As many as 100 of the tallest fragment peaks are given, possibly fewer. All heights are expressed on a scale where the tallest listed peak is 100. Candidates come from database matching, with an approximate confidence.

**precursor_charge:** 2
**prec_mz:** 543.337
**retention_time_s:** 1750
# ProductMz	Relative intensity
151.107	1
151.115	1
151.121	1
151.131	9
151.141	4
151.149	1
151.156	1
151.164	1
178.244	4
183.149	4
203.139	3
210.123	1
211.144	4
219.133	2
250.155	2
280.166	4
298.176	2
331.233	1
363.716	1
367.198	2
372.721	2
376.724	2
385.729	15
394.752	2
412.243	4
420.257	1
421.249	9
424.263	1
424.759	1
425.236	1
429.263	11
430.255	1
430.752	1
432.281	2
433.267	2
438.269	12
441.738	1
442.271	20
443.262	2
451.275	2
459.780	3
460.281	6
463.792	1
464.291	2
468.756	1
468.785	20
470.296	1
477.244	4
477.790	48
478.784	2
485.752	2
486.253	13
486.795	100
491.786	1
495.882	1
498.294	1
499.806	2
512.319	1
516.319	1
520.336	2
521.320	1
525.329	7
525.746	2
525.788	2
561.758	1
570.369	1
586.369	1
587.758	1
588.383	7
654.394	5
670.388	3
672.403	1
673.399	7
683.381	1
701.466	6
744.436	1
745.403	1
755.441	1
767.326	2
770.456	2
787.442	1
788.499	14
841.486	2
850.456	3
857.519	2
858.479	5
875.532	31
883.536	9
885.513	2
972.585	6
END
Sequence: LPSSIRTKAL
Confidence: 0.99
Modifications: none
Molecular formula: C48H88N14O14
Explained intensity: 66%
Organism: Homo sapiens
Residues the ladder does not order: none
Identified fragments: 183.149 a2 | 203.139 y2 | 211.144 b2 | 280.166 b3-18 | 298.176 b3 | 331.233 y3 | 367.198 b4-18 | 394.752 y7^2 | 429.263 y8-18^2 | 432.281 y4 | 433.267 b8-18^2 | 438.269 y8^2 | 442.271 b8^2 | 468.785 b9-18^2 | 470.296 a5 | 477.790 b9^2 | 486.795 y9^2 | 498.294 b5 | 570.369 y5-18 | 588.383 y5 | 654.394 b6 | 701.466 y6 | 755.441 b7 | 788.499 y7 | 857.519 y8-18 | 875.532 y8 | 883.536 b8 | 972.585 y9

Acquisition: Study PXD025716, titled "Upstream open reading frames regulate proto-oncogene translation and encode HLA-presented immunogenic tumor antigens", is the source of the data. Source organism: Homo sapiens. Conditions of this sample: material: CD34-enriched hematopoietic progenitor cells from mobilized blood; clinical group: benign (no hematological malignancy); extract: HLA class I peptides (W6/32 immunoaffinity); method: nano-LC-MS/MS, Orbitrap Fusion Lumos, CID, positive. Take into account that no protease digestion was applied to these peptides. Which fragmentation method? CID.